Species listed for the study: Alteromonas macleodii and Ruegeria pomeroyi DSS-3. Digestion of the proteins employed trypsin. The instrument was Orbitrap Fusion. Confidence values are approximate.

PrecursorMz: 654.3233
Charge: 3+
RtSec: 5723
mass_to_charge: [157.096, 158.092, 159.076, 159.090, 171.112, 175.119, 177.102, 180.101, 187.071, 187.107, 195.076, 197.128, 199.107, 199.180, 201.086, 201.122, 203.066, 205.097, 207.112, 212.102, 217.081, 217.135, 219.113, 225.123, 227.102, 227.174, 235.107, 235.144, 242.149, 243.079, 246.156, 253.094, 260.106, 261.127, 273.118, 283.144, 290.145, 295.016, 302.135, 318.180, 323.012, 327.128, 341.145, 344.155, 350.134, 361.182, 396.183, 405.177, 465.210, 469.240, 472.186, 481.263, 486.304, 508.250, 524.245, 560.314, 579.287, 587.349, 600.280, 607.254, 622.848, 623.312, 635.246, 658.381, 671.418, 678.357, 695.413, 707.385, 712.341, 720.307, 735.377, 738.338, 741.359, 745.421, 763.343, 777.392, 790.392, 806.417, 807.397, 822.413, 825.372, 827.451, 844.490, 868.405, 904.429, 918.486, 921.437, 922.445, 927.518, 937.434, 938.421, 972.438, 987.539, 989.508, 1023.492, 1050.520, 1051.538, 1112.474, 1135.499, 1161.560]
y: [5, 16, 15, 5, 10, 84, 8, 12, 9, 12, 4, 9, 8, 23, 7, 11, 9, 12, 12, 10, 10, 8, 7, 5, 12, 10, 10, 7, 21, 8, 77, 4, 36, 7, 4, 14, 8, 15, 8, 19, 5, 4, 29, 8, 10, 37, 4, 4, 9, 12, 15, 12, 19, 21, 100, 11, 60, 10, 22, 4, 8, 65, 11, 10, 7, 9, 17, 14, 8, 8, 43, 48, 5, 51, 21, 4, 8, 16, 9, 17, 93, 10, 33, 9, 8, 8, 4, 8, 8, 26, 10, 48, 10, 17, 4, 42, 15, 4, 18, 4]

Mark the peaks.
158.092  y1-17
175.119  y1
199.180  a2
212.102  PGG internal
227.174  b2
273.118  y2-17
290.145  y2
302.135  SDV internal
341.145  PGGE internal
344.155  y3-17
350.134  FSD internal
361.182  y3
472.186  PGGEM internal
524.245  y4
623.312  y5
635.246  PGGEMY internal
695.413  b7
738.338  y6
825.372  y7
972.438  y8
989.508  b9
1135.499  y9

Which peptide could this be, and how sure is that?
LLKPGGEMYFSDVYADR
Chance of being right: 90%
Not ruled out: -
Likely interfering peptide: LQFDM[Oxidation]SAETDAGVAFDAR, 3+, precursor 653.96. Ions: b2 242.149, y2 246.156, y4 508.250, y5 579.287, y6 678.357, y7 735.377, y8 806.417, y9 921.437